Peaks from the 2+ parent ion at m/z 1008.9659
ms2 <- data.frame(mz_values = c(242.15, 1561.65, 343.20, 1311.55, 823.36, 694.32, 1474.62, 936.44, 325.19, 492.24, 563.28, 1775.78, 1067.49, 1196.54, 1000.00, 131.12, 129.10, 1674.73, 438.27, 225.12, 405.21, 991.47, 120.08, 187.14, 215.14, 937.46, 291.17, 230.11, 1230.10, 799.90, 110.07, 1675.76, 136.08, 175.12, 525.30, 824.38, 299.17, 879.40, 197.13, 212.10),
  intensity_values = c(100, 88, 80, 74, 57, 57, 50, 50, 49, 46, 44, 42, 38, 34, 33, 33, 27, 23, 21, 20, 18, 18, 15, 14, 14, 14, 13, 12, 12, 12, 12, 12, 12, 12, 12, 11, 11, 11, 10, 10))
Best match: IQTLSYDEMLEMASNGSK
Reliability: 0.99
Other contenders: n/a
Modifications: none
Formula: C84H137N21O32S2
Theoretical neutral mass: 2015.9180 Da
Error: -0.4 ppm
Intensity explained: 83%
Cleavages seen: 14 of 17
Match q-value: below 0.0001
Protein match: Aspartokinase (Amuc_1965, B2UNR2)
Position in protein: 192-209
Organism: Akkermansia muciniphila
Residues whose order the peaks leave open: I1-Q2, G16-K18
Peaks accounted for:
y1-H2O+	129.10
imm Y	136.08
internal TL-CO	187.14
internal TL-H2O	197.13
internal QT-H2O	212.10
internal TL	215.14
b2-NH3+	225.12
internal QT	230.11
b2+	242.15
y3+	291.17
b3-H2O+	325.19
b3+	343.20
y4+	405.21
b4-H2O+	438.27
y5+	492.24
b5-H2O+	525.30
y6+	563.28
y7+	694.32
y8+	823.36
y9+	936.44
y10+	1067.49
y11+	1196.54
y12+	1311.55
y13+	1474.62
y14+	1561.65
y15+	1674.73
y16+	1775.78

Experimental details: Organism(s): Akkermansia muciniphila ATCC BAA-835. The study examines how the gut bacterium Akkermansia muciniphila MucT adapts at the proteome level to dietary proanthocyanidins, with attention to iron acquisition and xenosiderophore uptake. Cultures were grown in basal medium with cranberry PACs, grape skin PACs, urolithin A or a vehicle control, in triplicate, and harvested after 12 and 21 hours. Experimental condition: strain: MucT (ATCC BAA-835); material: cells; medium: basal medium; treatment: vehicle control; time: 12 h. The peptides come from proteins digested with trypsin. Acquisition: HCD on Orbitrap Exploris 480.